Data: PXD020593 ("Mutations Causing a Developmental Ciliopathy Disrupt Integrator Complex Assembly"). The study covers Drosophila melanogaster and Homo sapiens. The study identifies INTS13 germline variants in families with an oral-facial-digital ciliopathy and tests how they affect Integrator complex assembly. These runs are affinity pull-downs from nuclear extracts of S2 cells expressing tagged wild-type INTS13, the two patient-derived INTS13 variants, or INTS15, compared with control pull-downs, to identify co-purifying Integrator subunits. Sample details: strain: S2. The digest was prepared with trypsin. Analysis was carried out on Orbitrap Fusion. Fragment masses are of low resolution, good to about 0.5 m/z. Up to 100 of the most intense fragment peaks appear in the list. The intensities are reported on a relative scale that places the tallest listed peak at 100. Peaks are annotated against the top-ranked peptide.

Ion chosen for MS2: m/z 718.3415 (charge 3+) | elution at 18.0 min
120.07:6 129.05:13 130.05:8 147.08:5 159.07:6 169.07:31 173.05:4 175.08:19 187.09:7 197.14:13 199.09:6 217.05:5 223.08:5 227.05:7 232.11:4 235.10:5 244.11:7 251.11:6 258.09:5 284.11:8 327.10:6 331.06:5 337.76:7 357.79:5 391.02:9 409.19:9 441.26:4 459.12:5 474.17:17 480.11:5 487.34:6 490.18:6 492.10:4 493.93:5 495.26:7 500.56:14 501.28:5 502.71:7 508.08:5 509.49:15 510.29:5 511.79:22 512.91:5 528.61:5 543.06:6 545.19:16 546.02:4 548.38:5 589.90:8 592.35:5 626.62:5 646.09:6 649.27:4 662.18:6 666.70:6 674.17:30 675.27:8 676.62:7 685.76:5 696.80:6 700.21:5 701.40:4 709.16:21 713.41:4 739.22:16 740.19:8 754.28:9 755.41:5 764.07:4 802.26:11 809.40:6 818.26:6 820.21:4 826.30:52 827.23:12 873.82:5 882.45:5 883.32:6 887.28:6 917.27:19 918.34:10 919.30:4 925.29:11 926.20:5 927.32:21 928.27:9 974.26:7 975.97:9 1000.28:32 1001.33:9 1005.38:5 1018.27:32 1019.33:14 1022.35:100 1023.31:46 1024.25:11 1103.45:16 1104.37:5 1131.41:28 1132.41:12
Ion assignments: y(1) = 175.08, y(7) = 739.22, y(8) = 826.30, y(9) = 925.29, y(10) = 1022.35, y(10)++ = 511.79, b(2) = 258.09, b(4) = 474.17, b(5) = 545.19, b(6) = 674.17, b(7) = 802.26, b(8) = 917.27, b(9) = 1018.27, b(9)++ = 509.49, b(10) = 1131.41, b(9)-H2O = 1000.28, a(1) = 129.05, a(3) = 331.06, Imm-F = 120.07, b(5) isotope = 546.02, b(6) isotope = 675.27, y(8) isotope = 827.23, b(8) isotope = 918.34, y(9) isotope = 926.20, b(9) isotope = 1019.33, y(10) isotope = 1023.31, b(10) isotope = 1132.41
Peptide matches: {"RTTDAEQDTIPVSGSTGFDR": "near certain"}
Mods: none
Molecular formula: C88H141N27O36
Precursor mass error: -0.3 ppm
Explained intensity: 52%
Protein match: Heterochromatin protein 1 (Su(var)205, P05205)
Protein positions: 126-145
Taxon: Drosophila melanogaster
Order not fixed by the main ion series: R1-T2, T3-D4, G14-D19